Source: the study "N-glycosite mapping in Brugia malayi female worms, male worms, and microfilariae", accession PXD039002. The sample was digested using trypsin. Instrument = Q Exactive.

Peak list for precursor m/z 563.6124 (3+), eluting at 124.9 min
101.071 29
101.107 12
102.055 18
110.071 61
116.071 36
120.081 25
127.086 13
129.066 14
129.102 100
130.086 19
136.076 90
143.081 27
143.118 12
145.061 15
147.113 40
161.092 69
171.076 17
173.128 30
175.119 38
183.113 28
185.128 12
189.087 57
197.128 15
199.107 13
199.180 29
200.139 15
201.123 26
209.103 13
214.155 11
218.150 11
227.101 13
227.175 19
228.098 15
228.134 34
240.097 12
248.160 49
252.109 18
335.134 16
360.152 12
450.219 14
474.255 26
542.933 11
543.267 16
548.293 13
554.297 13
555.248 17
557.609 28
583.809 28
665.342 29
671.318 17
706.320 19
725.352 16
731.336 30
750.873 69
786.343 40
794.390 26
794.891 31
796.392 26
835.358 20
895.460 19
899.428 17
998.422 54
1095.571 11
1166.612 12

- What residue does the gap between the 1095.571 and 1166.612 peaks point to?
  For a gap of 71.041, the match is alanine (A), with residue mass 71.037.

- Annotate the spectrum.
  m/z 147.113: y1
m/z 248.160: y2
m/z 474.255: y4
m/z 725.352: y6
m/z 796.392: y7
m/z 895.460: y8
m/z 1095.571: y10
m/z 548.293: y10++
m/z 1166.612: y11
m/z 583.809: y11++
m/z 665.342: y12++
m/z 750.873: y14++
m/z 794.390: y15++
m/z 189.087: b2
m/z 360.152: b4
m/z 129.102: y1-H2O
m/z 130.086: y1-NH3
m/z 116.071: y2-NH3++
m/z 171.076: b2-H2O
m/z 228.098: b3-H2O
m/z 161.092: a2
m/z 557.609: precursor-H2O+++
m/z 145.061: int. SG
m/z 173.128: int. TV-CO
m/z 183.113: int. TV-H2O
m/z 199.107: int. PE-CO
m/z 201.123: int. TV
m/z 209.103: int. AH
m/z 227.101: int. PE
m/z 252.109: int. HN
m/z 335.134: int. GNY
m/z 101.107: immonium K
m/z 102.055: immonium E
m/z 110.071: immonium H
m/z 136.076: immonium Y
m/z 794.891: y15++ M+1

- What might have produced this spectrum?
  TSGNYATVVAHNPETK
Reliability: 0.99

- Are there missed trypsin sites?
  Zero.